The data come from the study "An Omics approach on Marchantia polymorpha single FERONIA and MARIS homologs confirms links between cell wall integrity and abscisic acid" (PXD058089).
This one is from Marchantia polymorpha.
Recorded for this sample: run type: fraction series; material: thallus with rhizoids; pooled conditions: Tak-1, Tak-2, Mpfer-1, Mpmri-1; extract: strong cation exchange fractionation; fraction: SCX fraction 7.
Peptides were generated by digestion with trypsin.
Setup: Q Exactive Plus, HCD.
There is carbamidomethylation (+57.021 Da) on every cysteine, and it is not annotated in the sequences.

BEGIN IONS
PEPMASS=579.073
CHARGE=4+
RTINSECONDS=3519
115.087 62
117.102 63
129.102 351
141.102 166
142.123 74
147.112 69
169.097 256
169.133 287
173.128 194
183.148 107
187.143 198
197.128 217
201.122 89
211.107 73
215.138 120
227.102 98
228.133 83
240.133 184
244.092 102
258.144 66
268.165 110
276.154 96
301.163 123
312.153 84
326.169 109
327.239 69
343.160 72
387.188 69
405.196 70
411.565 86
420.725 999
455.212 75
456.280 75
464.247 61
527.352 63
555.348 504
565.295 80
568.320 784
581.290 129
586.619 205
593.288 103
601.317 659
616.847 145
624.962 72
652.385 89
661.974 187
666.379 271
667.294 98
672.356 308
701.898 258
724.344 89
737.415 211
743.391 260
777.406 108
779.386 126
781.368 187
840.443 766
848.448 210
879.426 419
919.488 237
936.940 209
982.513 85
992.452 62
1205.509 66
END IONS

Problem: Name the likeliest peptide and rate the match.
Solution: KVVEVPKEPEPVAAPAAPVEEK - firm, 99%

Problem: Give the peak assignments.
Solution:
ion	m/z
y1 +K	147.112
y2 +E	276.154
y3 +E	405.196
y5 +PV	601.317
y5(2+)	301.163
y6 +A	672.356
y7 +A	743.391
y8 +P	840.443
y8(2+)	420.725
y10 +AA	982.513
b3 +KVV	327.239
b4 +E	456.280
b5 +V	555.348
b10(2+)	568.320
b11(2+) +P	616.847
b11(3+)	411.565
b12(2+) +V	666.379
b13(2+) +A	701.898
b14(2+) +A	737.415
y1-H2O	129.102
y2-H2O	258.144
y3-H2O	387.188
a5	527.352
int AP-CO	141.102
int AP	169.097
int VP-CO	169.133
int VP	197.128
int EP	227.102
int AAP	240.133
int PVA	268.165
int EVP	326.169
int PVEE	455.212
int PEPVAA	565.295
int PKEPE	581.290

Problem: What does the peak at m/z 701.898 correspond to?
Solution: The identity of the m/z 701.898 peak is b13(2+): the first 13 residues (KVVEVPKEPEPVA), charge 2+.

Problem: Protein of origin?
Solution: CRAL-TRIO domain-containing protein (AXG93_1838s1060, A0A176WI20), residues 123 to 144; the same sequence is also encoded elsewhere (other genes: 1).

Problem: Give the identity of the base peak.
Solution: At m/z 420.725 the ion is y8(2+), which denotes the last 8 residues (PAAPVEEK), charge 2+.

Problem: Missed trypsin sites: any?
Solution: Yes, 2: after K1 and K7.